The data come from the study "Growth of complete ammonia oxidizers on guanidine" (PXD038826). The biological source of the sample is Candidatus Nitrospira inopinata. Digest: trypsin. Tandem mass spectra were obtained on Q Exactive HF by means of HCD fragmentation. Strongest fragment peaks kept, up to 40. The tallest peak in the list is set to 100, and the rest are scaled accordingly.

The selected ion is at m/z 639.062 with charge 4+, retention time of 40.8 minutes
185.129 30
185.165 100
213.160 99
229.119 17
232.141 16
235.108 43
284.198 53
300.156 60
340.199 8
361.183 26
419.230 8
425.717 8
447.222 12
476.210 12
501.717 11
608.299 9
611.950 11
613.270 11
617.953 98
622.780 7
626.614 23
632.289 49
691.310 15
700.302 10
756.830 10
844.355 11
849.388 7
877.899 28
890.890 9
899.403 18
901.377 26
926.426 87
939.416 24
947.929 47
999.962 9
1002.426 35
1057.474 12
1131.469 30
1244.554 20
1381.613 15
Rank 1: unknown
Observed mass: 2552.219 Da